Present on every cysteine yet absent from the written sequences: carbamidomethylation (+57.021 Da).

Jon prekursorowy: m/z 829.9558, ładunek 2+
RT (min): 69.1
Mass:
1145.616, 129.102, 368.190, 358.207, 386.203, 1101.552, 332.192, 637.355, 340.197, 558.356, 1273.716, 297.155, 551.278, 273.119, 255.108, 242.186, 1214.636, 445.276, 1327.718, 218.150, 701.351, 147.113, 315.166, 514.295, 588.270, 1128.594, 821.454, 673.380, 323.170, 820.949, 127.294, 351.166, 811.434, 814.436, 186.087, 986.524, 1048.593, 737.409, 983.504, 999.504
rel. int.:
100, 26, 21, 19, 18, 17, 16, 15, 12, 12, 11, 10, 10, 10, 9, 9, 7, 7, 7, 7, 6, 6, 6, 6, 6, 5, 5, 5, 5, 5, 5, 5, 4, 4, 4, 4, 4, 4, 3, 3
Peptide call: GGASLKPEFVDIINAK
Confidence: confident, 99%
Close rivals: -
PTMs: none
Chemical formula: C75H123N19O23
Calculated mass: 1657.9039 Da
Explained intensity: 86%
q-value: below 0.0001
Species: Homo sapiens
Measured neutral mass: 1657.897 Da
Labelled peaks: [(129.102, "y1-H2O"), (147.113, "y1"), (186.087, "b3"), (218.150, "y2"), (242.186, "internal LK"), (255.108, "b4-H2O"), (273.119, "b4"), (315.166, "y3-NH3"), (332.192, "y3"), (358.207, "a5"), (368.190, "b5-H2O"), (386.203, "b5"), (445.276, "y4"), (514.295, "b6"), (551.278, "b11++"), (558.356, "y5"), (637.355, "y11++"), (673.380, "y6"), (701.351, "internal PEFVDI"), (737.409, "y13++"), (820.949, "precursor-H2O++"), (821.454, "precursor-NH3++"), (986.524, "b10"), (1101.552, "b11"), (1128.594, "y10-NH3"), (1145.616, "y10"), (1214.636, "b12"), (1273.716, "y11"), (1327.718, "b13")]

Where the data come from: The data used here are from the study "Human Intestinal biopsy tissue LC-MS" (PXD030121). The sample was sourced from Homo sapiens. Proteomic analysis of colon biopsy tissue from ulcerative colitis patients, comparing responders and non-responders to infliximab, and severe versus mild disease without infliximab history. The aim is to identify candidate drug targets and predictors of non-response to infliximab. Sample details: material: colon biopsy tissue; clinical group: severe ulcerative colitis; treatment: none (no infliximab history). Proteolysis was carried out with trypsin. Data were collected with HCD fragmentation on Orbitrap Exploris 480.